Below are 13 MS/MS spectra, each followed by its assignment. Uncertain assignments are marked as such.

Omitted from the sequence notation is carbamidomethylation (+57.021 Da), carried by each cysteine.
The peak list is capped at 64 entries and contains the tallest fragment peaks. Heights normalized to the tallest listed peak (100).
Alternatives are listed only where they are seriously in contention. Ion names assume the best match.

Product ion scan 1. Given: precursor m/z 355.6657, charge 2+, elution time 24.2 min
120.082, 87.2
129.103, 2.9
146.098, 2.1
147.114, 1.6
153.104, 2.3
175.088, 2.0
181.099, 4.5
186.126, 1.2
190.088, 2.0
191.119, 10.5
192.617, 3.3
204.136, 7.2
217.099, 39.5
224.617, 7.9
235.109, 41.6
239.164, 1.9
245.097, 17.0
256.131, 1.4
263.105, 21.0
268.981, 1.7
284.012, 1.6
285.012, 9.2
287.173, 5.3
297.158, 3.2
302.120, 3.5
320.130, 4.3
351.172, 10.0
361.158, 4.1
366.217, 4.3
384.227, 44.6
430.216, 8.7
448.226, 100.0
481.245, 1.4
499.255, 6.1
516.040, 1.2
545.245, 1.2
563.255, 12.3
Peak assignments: y1 = 147.114, y2 = 204.136, y3 = 351.172, y4 = 448.226, y4^2 = 224.617, y5 = 563.255, b2 = 263.105, y1-H2O = 129.103, y2-H2O = 186.126, y3-CH4SO = 287.173, y4-CH4SO = 384.227, y4-H2O = 430.216, y4-CH4SO^2 = 192.617, y5-CH4SO = 499.255, y5-H2O = 545.245, b2-H2O = 245.097, a2 = 235.109, int. PM(ox)G = 302.120, imm. F = 120.082
Plausible peptides:
1. FDPM(ox)GK (0.99)
Theoretical neutral mass: 709.3105 Da
Explained intensity: 80%
Residues the ladder does not order: none

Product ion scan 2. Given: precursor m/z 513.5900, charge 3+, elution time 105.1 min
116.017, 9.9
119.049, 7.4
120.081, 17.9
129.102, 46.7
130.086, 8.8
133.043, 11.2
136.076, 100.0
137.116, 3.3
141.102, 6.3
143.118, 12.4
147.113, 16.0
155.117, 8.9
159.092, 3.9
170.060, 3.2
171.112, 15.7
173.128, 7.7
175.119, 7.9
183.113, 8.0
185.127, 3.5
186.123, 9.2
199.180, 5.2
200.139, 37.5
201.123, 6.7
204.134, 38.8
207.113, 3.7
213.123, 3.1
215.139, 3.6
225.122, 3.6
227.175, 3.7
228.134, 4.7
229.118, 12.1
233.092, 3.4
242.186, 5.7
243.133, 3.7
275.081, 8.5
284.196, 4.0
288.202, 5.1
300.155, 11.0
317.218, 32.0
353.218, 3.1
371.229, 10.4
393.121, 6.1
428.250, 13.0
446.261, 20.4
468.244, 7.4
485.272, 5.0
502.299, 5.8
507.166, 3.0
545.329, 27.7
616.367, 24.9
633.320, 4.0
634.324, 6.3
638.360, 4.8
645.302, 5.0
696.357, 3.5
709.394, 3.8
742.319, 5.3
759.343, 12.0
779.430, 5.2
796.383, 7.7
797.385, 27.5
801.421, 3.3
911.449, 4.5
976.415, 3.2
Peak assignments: y1 = 147.113, y2 = 204.134, y3 = 317.218, y4 = 446.261, y5 = 545.329, y6 = 616.367, y7 = 779.430, b2 = 242.186, b3 = 371.229, b4 = 485.272, b5 = 645.302, b6 = 759.343, y1-H2O = 129.102, y1-NH3 = 130.086, y2-H2O = 186.123, y4-H2O = 428.250, b3-H2O = 353.218, b4-NH3 = 468.244, b6-NH3 = 742.319, b8-NH3 = 976.415, int. AV-CO = 143.118, int. AV = 171.112, int. VE-CO = 201.123, int. LE-CO = 215.139, int. LE-H2O = 225.122, int. VE = 229.118, int. LE = 243.133, int. NC = 275.081, int. AVE = 300.155, imm. C(cam) = 133.043, imm. Y = 136.076
Plausible peptides:
1. KLENCNYAVELGK isolated at M+1 (0.40)
2. KLENCN(deam)YAVELGK (0.25)
3. KIENCN(deam)YAVELGK (0.25)

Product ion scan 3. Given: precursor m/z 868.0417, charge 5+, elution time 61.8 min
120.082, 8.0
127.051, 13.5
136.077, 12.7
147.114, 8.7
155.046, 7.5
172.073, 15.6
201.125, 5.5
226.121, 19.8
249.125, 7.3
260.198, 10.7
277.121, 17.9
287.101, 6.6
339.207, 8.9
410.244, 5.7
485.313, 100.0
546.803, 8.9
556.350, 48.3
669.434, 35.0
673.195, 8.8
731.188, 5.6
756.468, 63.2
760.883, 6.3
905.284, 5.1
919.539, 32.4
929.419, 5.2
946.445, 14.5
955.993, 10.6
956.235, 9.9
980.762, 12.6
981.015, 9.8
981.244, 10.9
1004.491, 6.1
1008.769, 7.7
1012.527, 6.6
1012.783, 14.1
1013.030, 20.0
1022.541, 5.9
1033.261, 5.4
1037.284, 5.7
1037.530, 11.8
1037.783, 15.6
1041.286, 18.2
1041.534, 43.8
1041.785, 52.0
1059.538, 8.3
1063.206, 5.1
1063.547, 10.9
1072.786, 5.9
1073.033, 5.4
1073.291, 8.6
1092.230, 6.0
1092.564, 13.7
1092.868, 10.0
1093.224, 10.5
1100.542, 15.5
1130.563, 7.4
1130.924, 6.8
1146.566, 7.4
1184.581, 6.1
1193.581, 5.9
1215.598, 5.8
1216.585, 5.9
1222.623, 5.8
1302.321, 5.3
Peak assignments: y1 = 147.114, y2 = 260.198, y4 = 485.313, y5 = 556.350, y6 = 669.434, y7 = 756.468, y8 = 919.539, int. GND = 287.101, int. PQI = 339.207, int. LAPQ = 410.244, imm. F = 120.082, imm. Y = 136.077
Plausible peptides:
1. QVEIAQREGAKYVSHGATGKGNDQVRFELSCYSLAPQIK isolated at M+1 (0.15)
2. QVEIAQ(deam)REGAKYVSHGATGKGNDQVRFELSCYSLAPQIK (0.15)
3. QVEIAQREGAKYVSHGATGKGN(deam)DQVRFELSCYSLAPQIK (0.10)
4. Q(deam)VEIAQREGAKYVSHGATGKGNDQVRFELSCYSLAPQIK (0.10)

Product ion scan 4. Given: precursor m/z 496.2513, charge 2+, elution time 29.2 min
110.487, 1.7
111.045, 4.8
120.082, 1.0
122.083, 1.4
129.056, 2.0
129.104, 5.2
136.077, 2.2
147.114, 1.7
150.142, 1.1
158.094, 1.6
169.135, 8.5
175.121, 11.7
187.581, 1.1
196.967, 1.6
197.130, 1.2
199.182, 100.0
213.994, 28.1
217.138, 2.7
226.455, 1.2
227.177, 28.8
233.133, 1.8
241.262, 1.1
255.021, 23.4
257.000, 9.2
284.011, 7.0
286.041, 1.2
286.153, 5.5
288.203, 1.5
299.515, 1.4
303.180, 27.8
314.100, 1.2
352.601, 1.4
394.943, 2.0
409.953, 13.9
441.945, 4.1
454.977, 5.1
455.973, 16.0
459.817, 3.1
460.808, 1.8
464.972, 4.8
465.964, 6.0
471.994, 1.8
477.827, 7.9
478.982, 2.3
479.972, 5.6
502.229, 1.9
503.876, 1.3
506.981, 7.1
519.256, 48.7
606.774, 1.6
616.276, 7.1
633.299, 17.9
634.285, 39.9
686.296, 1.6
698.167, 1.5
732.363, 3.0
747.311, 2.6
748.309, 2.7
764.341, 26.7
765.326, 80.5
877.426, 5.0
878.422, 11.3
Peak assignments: y1 = 175.121, y2 = 303.180, y4 = 519.256, y5 = 634.285, y6 = 765.326, b2 = 227.177, y1-NH3 = 158.094, y2-NH3 = 286.153, y4-NH3 = 502.229, y5-H2O = 616.276, y6-H2O = 747.311, a2 = 199.182
Plausible peptides:
1. LLMN(deam)SEQR (0.99)
Theoretical neutral mass: 990.4804 Da
Explained intensity: 57%
Residues the ladder does not order: S5-E6

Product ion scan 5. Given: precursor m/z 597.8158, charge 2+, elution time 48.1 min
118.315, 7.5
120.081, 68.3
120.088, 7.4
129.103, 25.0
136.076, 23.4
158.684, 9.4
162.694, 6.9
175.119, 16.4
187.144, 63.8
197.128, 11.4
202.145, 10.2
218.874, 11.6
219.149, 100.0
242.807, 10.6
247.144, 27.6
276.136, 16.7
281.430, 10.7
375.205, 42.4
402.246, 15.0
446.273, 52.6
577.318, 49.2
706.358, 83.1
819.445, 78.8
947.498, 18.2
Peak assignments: y1 = 175.119, y4 = 446.273, y5 = 577.318, y6 = 706.358, y7 = 819.445, y8 = 947.498, b2 = 247.144, b3 = 375.205, a2 = 219.149, int. FQ = 276.136, imm. F = 120.081
Plausible peptides:
1. VFQLEMGLTR isolated at M+1 (0.90)
Theoretical neutral mass: 1192.6274 Da
Explained intensity: 72%
Residues the ladder does not order: V1-F2, G7-T9

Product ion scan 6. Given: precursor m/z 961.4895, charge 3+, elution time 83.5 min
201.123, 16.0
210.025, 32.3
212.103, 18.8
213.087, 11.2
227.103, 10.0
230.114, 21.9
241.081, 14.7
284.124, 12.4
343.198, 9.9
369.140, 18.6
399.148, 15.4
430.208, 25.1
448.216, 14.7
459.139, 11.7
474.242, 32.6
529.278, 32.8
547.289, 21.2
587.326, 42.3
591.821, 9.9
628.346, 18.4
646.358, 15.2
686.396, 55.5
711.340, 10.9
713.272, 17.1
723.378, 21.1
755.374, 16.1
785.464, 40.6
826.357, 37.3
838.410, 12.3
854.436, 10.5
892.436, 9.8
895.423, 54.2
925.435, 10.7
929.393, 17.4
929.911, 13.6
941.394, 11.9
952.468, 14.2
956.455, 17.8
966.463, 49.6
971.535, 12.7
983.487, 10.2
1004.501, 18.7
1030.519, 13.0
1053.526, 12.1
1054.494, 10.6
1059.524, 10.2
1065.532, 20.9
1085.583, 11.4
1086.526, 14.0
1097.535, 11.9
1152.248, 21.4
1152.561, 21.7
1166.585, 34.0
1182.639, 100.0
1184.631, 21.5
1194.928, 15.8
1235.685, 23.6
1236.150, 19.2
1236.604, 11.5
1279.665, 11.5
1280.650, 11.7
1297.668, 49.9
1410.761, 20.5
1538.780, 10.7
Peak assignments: y4 = 474.242, y5 = 587.326, y6 = 686.396, y7 = 785.464, y9 = 1085.583, y10 = 1182.639, y10^2 = 591.821, y11 = 1297.668, y12 = 1410.761, y18^2 = 1004.501, b4 = 448.216, b5 = 547.289, b6 = 646.358, y11-H2O = 1279.665, y11-NH3 = 1280.650, y15-NH3^2 = 854.436, b4-H2O = 430.208, b5-H2O = 529.278, b6-H2O = 628.346, int. TV = 201.123, int. PN = 212.103, int. DP = 213.087, int. PE = 227.103, int. QT = 230.114, int. PEG = 284.124, int. DPEG = 399.148
Plausible peptides:
1. AFQTVVLDPEGDAQIDPNWVVLNQGR isolated at M+1 (0.90)
Theoretical neutral mass: 2880.4406 Da
Explained intensity: 48%
Residues the ladder does not order: A1-T4, L7-D8, P9-Q14, N18-W19, N23-R26

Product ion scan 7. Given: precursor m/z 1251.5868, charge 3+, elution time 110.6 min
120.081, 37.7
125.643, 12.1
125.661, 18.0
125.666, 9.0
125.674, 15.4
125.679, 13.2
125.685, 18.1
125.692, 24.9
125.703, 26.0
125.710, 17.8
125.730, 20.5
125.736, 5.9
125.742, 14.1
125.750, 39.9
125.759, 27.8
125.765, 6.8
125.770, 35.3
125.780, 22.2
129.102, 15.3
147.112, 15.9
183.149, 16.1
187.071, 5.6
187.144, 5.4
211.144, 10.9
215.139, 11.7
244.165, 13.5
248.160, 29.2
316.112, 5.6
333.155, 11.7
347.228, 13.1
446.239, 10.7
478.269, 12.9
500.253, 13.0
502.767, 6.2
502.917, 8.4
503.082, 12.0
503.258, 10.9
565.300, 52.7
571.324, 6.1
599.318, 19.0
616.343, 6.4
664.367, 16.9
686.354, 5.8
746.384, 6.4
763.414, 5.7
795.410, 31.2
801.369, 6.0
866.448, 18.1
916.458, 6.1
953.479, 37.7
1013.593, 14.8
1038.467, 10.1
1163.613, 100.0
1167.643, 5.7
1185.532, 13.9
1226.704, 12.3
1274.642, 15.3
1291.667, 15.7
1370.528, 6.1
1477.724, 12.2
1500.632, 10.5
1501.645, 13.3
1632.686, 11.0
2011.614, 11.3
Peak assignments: y1 = 147.112, y2 = 248.160, y3 = 347.228, y4 = 478.269, y5 = 565.300, y6 = 664.367, y7 = 795.410, y8 = 866.448, y9 = 953.479, y11 = 1163.613, y12 = 1291.667, y14 = 1477.724, b5 = 503.258, b6 = 616.343, b7 = 763.414, b9 = 1038.467, b10 = 1185.532, b13 = 1500.632, y1-H2O = 129.102, y12-NH3 = 1274.642, b6-NH3 = 599.318, b7-NH3 = 746.384, int. PL-CO = 183.149, int. GE = 187.071, int. LT-CO = 187.144, int. PL = 211.144, int. LT = 215.139, int. GEE = 316.112, int. FGQ = 333.155, int. LFGQ = 446.239, int. PLSAM = 500.253, imm. F = 120.081, b13 13C = 1501.645
Plausible peptides:
1. GLFGQLFCDFGEEMILTDSNGEQPLSAMVSMVTK isolated at M+1 (0.90)
Theoretical neutral mass: 3750.7289 Da
Explained intensity: 57%
Residues the ladder does not order: G1-Q5, C8-D9, G11-E13, M14-N20, G21-E22, P24-L25

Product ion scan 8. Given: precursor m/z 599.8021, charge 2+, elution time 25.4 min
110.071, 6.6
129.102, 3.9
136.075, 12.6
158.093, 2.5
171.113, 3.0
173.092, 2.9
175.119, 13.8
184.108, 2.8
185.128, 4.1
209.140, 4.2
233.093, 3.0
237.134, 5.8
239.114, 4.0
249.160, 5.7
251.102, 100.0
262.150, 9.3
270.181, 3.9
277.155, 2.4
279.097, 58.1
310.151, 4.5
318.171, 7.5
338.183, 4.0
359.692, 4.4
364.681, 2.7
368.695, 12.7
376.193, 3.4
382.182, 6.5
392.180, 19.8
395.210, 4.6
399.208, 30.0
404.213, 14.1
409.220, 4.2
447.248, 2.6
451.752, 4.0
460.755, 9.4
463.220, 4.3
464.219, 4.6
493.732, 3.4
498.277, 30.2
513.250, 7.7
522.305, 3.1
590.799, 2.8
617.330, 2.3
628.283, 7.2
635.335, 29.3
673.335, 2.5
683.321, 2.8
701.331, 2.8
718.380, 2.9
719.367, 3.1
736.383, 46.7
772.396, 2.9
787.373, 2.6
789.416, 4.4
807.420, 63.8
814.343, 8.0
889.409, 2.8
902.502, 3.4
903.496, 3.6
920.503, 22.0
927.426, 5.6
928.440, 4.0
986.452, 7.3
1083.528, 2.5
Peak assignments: y1 = 175.119, y2 = 262.150, y3 = 399.208, y4 = 498.277, y5 = 635.335, y5^2 = 318.171, y6 = 736.383, y6^2 = 368.695, y7 = 807.420, y7^2 = 404.213, y8 = 920.503, y8^2 = 460.755, b2 = 279.097, b3 = 392.180, b4 = 463.220, y1-NH3 = 158.093, y3-NH3 = 382.182, y5-H2O = 617.330, y6-H2O^2 = 359.692, y7-H2O = 789.416, y7-H2O^2 = 395.210, y8-H2O^2 = 451.752, a2 = 251.102, precursor-H2O^2 = 590.799, int. AT = 173.092, int. LA = 185.128, int. HV-CO = 209.140, int. HV = 237.134, int. TH = 239.114, int. YL-CO = 249.160, int. YL = 277.155, int. ATH = 310.151, int. THV = 338.183, int. ATHV = 409.220, imm. H = 110.071, imm. Y = 136.075
Plausible peptides:
1. DYLATHVHSR (0.99)
Theoretical neutral mass: 1197.5891 Da
Explained intensity: 84%
Residues the ladder does not order: D1-Y2

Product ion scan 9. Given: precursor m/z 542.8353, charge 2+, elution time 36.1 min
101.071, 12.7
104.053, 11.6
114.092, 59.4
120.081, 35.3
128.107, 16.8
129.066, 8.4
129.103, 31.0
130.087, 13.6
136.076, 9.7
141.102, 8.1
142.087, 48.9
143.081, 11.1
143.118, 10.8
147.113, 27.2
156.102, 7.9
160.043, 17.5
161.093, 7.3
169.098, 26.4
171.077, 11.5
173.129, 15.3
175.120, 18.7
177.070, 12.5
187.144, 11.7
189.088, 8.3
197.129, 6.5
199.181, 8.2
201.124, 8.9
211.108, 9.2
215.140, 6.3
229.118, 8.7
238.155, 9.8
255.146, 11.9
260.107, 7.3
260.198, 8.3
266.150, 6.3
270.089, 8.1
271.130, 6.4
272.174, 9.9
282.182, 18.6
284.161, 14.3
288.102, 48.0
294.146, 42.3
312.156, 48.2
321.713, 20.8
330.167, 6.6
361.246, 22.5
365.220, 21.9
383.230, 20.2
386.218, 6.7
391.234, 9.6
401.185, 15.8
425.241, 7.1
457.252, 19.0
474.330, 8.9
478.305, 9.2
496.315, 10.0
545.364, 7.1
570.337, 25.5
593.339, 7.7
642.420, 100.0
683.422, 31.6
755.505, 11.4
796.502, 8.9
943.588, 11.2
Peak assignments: y1 = 147.113, y2 = 260.198, y3 = 361.246, y4 = 474.330, y5 = 545.364, y6 = 642.420, y6^2 = 321.713, y7 = 755.505, y9 = 943.588, b1 = 142.087, b2 = 229.118, b3 = 330.167, y1-H2O = 129.103, y1-NH3 = 130.087, b2-H2O = 211.108, b3-H2O = 312.156, b4-H2O = 425.241, a1 = 114.092, a2 = 201.124, int. LPA = 282.182, int. TLPA = 383.230, int. PAITL = 496.315
Plausible peptides:
1. (ac)-VSTLPAITLK (0.99)
Theoretical neutral mass: 1083.6540 Da
Explained intensity: 46%
Residues the ladder does not order: none

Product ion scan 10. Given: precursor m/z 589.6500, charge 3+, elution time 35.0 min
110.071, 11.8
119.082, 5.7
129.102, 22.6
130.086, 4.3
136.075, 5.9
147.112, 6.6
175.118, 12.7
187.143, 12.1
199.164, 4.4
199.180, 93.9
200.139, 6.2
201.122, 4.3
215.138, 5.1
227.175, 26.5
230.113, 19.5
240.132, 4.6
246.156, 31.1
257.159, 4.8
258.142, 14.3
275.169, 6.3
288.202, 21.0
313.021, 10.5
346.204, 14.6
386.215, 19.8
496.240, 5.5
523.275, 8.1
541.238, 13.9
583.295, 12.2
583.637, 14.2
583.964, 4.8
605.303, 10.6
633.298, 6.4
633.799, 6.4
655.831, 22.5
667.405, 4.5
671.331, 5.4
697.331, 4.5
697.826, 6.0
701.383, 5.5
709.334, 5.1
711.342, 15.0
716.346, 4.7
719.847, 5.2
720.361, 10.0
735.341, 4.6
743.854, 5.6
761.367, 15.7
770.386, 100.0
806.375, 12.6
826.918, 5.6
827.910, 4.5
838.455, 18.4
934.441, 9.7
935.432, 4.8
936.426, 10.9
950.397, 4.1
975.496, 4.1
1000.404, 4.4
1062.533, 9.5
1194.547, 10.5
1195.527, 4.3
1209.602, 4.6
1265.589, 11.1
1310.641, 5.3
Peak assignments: y1 = 147.112, y2 = 275.169, y3 = 346.204, y6 = 701.383, y7 = 838.455, y8 = 975.496, y9 = 1062.533, y10 = 1209.602, y10^2 = 605.303, y11 = 1310.641, y11^2 = 655.831, y12^2 = 719.847, y13^2 = 770.386, y14^2 = 826.918, b2 = 227.175, y1-H2O = 129.102, y1-NH3 = 130.086, y2-H2O = 257.159, y2-NH3 = 258.142, y12-NH3^2 = 711.342, y13-H2O^2 = 761.367, a2 = 199.180, precursor-NH3^3 = 583.637, int. IT-CO = 187.143, int. IT = 215.138, int. TQ = 230.113, imm. H = 110.071
Plausible peptides:
1. LITQTFSHHNQLAQK isolated at M+1 (0.90)
Theoretical neutral mass: 1764.9271 Da
Explained intensity: 61%
Residues the ladder does not order: N10-L12

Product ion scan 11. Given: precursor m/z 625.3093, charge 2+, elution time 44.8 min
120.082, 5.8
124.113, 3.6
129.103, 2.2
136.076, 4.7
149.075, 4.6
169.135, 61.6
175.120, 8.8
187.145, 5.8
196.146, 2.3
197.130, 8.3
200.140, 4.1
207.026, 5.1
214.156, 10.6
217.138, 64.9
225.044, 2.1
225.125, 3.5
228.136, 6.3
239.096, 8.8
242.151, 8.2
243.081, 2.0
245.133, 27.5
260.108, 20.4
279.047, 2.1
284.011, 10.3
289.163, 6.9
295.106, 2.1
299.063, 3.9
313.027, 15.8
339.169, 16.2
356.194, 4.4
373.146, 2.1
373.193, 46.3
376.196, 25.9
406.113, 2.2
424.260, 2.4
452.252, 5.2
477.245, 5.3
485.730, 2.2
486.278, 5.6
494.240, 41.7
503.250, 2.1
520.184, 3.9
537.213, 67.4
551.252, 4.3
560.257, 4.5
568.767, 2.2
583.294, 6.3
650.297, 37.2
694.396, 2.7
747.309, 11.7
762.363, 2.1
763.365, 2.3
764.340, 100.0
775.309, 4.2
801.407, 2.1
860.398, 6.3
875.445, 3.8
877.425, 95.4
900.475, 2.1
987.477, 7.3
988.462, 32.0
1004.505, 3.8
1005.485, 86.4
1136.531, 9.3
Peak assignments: y1 = 175.120, y4 = 537.213, y5 = 650.297, y6 = 764.340, y7 = 877.425, y8 = 1005.485, y8^2 = 503.250, y9 = 1136.531, y9^2 = 568.767, b2 = 245.133, b3 = 373.193, b4 = 486.278, y4-NH3 = 520.184, y6-NH3 = 747.309, y7-NH3 = 860.398, y8-H2O = 987.477, y8-NH3 = 988.462, y8-H2O^2 = 494.240, y9-NH3^2 = 560.257, b5-NH3 = 583.294, a2 = 217.138, int. LN-CO = 200.140, int. QL-CO = 214.156, int. LN = 228.136, int. QL = 242.151, int. MQ = 260.108, int. QLN = 356.194
Plausible peptides:
1. LMQLNLCSN(deam)R (0.99)
Theoretical neutral mass: 1248.5955 Da
Explained intensity: 74%
Residues the ladder does not order: C7-N9

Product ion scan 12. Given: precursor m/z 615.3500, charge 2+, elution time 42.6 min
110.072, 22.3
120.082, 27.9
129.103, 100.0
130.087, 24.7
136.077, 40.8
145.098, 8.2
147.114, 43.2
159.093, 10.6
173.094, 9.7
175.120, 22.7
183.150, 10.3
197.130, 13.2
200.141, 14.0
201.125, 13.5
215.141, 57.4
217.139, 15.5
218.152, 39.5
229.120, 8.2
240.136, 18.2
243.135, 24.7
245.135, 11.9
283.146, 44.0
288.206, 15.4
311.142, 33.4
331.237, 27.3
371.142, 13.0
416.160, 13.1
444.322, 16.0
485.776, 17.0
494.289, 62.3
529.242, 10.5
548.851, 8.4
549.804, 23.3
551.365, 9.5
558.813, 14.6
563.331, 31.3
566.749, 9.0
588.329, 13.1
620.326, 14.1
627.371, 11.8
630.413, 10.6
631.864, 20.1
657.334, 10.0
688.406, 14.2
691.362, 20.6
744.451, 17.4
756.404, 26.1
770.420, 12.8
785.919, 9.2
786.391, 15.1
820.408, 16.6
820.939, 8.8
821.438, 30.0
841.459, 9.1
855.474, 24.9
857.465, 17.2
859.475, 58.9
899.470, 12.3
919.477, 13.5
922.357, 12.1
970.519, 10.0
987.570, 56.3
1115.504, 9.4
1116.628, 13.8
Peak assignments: y1 = 147.114, y2 = 218.152, y3 = 331.237, y4 = 444.322, y6 = 744.451, y7 = 859.475, y8 = 987.570, y8^2 = 494.289, y9^2 = 558.813, b2 = 243.135, b6 = 786.391, b7 = 899.470, y1-H2O = 129.103, y1-NH3 = 130.087, y2-H2O = 200.141, y2-NH3 = 201.125, y7-H2O = 841.459, y8-NH3^2 = 485.776, y9-H2O^2 = 549.804, a2 = 215.141, int. DNW = 416.160, int. DNWL = 529.242, imm. W = 159.093
Plausible peptides:
1. LEKDNWLLAK (0.90)
Theoretical neutral mass: 1228.6816 Da
Explained intensity: 50%
Residues the ladder does not order: N5-W6

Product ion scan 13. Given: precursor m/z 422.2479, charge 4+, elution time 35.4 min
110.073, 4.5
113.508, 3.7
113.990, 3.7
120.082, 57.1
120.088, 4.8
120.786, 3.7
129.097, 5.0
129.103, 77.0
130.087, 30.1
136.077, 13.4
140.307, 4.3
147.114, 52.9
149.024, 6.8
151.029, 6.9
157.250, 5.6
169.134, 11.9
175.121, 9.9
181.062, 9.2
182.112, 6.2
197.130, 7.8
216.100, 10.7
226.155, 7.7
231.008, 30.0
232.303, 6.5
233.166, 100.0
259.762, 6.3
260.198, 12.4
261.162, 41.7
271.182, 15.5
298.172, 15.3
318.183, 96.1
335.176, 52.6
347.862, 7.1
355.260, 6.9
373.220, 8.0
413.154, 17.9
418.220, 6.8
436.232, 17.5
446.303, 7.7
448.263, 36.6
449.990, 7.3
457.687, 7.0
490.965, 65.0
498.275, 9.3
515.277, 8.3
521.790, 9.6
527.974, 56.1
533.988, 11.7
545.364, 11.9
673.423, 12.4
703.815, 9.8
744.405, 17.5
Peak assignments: y1 = 147.114, y2 = 260.198, y4 = 446.303, y5 = 545.364, y6 = 673.423, y13^3 = 490.965, b2 = 216.100, y1-H2O = 129.103, y1-NH3 = 130.087, b9-H2O^2 = 498.275
Plausible peptides:
1. SQERVEGKVQVSVLK (0.90)
Theoretical neutral mass: 1684.9472 Da
Explained intensity: 27%
Residues the ladder does not order: S1-Q2, E3-V9, S12-V13

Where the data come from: Sample origin: Homo sapiens. Protease for the digest: trypsin. Peptides were fragmented with HCD.